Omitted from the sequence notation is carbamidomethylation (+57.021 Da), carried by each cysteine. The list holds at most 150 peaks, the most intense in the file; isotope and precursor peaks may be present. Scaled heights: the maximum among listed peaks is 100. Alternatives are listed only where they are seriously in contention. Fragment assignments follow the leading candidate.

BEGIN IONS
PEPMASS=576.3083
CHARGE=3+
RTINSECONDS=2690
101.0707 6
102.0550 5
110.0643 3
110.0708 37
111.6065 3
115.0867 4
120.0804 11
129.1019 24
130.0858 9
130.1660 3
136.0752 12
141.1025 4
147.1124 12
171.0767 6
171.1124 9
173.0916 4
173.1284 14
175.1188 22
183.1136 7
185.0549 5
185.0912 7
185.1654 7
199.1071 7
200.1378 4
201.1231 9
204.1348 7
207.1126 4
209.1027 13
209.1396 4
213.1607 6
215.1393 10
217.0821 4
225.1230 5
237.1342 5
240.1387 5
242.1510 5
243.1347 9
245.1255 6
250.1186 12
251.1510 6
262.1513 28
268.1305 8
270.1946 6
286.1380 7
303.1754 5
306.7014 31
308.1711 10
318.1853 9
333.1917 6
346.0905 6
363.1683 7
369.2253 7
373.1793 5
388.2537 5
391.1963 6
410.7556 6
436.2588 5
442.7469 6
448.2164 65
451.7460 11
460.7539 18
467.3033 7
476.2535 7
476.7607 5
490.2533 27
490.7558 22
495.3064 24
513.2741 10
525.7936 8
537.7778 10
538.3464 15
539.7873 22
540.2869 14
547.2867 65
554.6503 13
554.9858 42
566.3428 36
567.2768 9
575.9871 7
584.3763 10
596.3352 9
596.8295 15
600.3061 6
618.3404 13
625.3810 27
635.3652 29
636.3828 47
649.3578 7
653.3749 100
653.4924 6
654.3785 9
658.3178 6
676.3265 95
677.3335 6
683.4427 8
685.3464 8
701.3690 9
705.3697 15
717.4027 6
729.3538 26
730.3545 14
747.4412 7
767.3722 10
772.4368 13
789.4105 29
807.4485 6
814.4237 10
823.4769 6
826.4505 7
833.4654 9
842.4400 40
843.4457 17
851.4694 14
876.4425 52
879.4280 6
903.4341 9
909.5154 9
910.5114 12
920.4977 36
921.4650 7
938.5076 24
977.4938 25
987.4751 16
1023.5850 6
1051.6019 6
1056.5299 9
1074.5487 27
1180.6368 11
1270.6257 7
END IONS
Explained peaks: y1 at 175.1188; y2 at 262.1513; y3 at 391.1963; y4 at 448.2164; y5 at 547.2867; y6 at 676.3265; y7 at 789.4105; y8 at 876.4425; y9 at 977.4938; y10 at 1074.5487; y10^2+ at 537.7778; b2 at 270.1946; b5 at 495.3064; b6 at 566.3428; b7 at 653.3749; b9 at 851.4694; b10 at 938.5076; b11 at 1051.6019; b12 at 1180.6368; y2-NH3 at 245.1255; y3-H2O at 373.1793; y6-H2O at 658.3178; y10-H2O at 1056.5299; b7-H2O at 635.3652; b7-H2O^2+ at 318.1853; b9-H2O at 833.4654; b10-H2O at 920.4977; b10-H2O^2+ at 460.7539; a6 at 538.3464; a7 at 625.3810; a9 at 823.4769; a10 at 910.5114; int(PT-CO) at 171.1124; int(SL-CO) at 173.1284; int(SL-H2O) at 183.1136; int(SP) at 185.0912; int(PT) at 199.1071; int(SL) at 201.1231; int(LE-CO) at 215.1393; int(ES) at 217.0821; int(LE-H2O) at 225.1230; int(LE) at 243.1347; int(SPT-H2O) at 268.1305; int(SPT) at 286.1380; immonium E at 102.0550; b7 isotope at 654.3785; y6 isotope at 677.3335
Top candidate: RLPGAASPTSLEVGESR - confident
Molecular formula: C72H123N23O26
Calculated monoisotopic mass: 1725.9010 Da
Explained intensity: 52%
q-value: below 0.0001
Measured neutral mass: 1725.903 Da

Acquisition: The specimen is from Toxoplasma gondii ME49. Sample details: strain: ME49; extract: in-gel tryptic digest. Enzyme: trypsin. Acquisition was done on Orbitrap Eclipse.